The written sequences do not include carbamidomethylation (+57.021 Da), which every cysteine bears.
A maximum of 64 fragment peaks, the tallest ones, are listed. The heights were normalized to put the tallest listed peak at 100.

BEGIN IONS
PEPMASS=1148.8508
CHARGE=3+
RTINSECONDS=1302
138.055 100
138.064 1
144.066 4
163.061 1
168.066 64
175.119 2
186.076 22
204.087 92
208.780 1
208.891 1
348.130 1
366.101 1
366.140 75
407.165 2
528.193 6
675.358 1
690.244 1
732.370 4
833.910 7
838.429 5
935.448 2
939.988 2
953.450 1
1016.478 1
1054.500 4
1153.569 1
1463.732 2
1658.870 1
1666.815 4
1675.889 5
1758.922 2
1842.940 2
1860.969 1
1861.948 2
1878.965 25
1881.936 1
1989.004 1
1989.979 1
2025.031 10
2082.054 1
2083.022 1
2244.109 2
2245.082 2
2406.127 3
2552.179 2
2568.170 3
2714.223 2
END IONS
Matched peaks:
- 175.119: y1
- 675.358: y5
- 838.429: y6
- 953.450: y7
- 1054.500: y8
- 1153.569: y9
- 1463.732: y12
- 732.370: y12^2+
- 935.448: y7-H2O
- 138.055: oxonium HexNAc fragment
- 144.066: oxonium HexNAc fragment
- 168.066: oxonium HexNAc-2H2O
- 186.076: oxonium HexNAc-H2O
- 204.087: oxonium HexNAc
- 366.140: oxonium HexHexNAc
- 528.193: oxonium Hex2HexNAc
- 939.988: Y1^2+
- 1675.889: Y0
- 1878.965: Y1
- 2025.031: Y1+Fuc
- 2082.054: Y2
- 2244.109: Y3
Candidate sequences:
1. VLPVN(HexNAc4Hex5Fuc1)VTDYCQLVR, probability 0.90
Calculated mass: 3443.5158 Da
Mass error: +4.3 ppm
Matched intensity: 90%
Backbone bonds with an ion: 7 of 13
From protein: Fibrillin-1 (FBN1, P35555)
Residues: 444-457
Protein's organism: Homo sapiens
Order taken from the database: V1-L2, P3-N5, C10-V13

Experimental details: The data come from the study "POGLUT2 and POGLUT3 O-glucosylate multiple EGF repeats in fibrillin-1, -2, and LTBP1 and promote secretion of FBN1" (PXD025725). The sample derives from Homo sapiens. Conditions of this sample: strain: HEK293T; material: recombinant protein purified from conditioned medium; genotype: wild type; protein: FBN1 N-terminal fragment. The peptides result from digestion with trypsin. The instrument in this experiment was Q Exactive; ions were fragmented by HCD.